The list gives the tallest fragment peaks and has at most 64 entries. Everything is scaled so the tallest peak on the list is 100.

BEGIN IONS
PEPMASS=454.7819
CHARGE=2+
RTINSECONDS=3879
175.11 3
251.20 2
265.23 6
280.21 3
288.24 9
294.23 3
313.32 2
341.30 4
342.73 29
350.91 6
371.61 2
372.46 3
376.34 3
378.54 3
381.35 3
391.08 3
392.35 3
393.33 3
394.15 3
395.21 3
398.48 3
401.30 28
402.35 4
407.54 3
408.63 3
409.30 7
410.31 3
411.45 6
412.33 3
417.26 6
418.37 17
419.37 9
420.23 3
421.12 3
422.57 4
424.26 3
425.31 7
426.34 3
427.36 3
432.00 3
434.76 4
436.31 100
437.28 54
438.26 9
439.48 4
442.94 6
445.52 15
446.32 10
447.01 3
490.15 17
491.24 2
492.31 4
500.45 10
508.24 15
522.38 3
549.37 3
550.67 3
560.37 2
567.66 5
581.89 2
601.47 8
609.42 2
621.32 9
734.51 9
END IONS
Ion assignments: y1 (175.11) | a3 (280.21) | y2 (288.24) | y3 (401.30) | y3+i (402.35) | b4 (409.30) | y4 (500.45) | b5 (508.24) | y5 (601.47) | b6 (621.32) | b7 (734.51)
Leading candidate: (-17.03)-QPVTVLLR (99%)
Modified residues: cyclisation to pyroglutamate on the N-terminus
Formula: C42H73N11O11
Explained intensity: 20%
Cleavages seen: 5 of 7
Protein match: DNA-directed RNA polymerase subunit beta (rpoB, Q18CF1)
Position in protein: 189-196
Species: Clostridioides difficile
Measured neutral mass: 907.549 Da
Stretches of unproven order: Q1-V3

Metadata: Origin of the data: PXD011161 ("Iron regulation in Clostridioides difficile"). Organism: Clostridioides difficile 050-P50-2011. The sample: material: cells (cytoplasmic proteome); genotype: wild type; treatment: low iron; dose: 0.2 µM iron; time: exponential growth phase; medium: Clostridium difficile minimal medium (CDMM). enzyme=trypsin. Note that the data were acquired on LTQ Orbitrap Elite with CID fragmentation. The fragment scans are low resolution (about ±0.5 m/z).